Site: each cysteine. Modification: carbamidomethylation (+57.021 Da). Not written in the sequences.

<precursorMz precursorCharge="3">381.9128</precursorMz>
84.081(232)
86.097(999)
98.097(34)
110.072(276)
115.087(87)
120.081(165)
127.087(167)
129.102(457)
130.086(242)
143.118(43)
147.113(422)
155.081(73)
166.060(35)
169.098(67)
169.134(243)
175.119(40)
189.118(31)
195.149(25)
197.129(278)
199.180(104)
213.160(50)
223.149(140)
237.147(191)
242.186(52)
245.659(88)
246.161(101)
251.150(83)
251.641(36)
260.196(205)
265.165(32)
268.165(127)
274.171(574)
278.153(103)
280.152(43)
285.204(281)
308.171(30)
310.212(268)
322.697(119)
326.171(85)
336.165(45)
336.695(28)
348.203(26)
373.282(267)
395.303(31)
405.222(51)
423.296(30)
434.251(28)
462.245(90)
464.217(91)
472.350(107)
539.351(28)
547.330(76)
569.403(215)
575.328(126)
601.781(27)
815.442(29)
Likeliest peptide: GPLHGIPVLLK, 0.99
Modified residues: none
Formula: C55H94N14O12
Monoisotopic mass: 1142.7176 Da
Error: -0.9 ppm
Explained intensity: 69%
Protein: Amidase (MXAN_3566, Q1D6G7)
Position in protein: 106-116
Observed mass: 1142.717 Da
Peak annotations:
* 84.08 = imm K-17
* 86.10 = imm L/I
* 110.07 = imm H
* 127.09 = a2
* 129.10 = y1-18
* 130.09 = y1-17
* 147.11 = y1
* 155.08 = b2
* 169.13 = PV-28 internal
* 197.13 = PV internal
* 213.16 = VL internal
* 242.19 = y2-18
* 251.15 = LH internal
* 260.20 = y2
* 268.17 = b3
* 285.20 = y5^2
* 308.17 = LHG internal
* 310.21 = IPV internal
* 336.70 = b7^2
* 348.20 = PLH internal
* 373.28 = y3
* 405.22 = b4
* 423.30 = IPVL internal
* 434.25 = a5
* 462.25 = b5
* 472.35 = y4
* 569.40 = y5
* 575.33 = b6

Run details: The sample was obtained from Myxococcus xanthus DK 1622. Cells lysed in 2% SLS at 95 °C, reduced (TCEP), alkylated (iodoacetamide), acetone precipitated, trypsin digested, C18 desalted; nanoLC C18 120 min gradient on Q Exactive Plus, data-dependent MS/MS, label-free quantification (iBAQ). Sample conditions: strain: DK1622 derivative. For digestion, trypsin was used.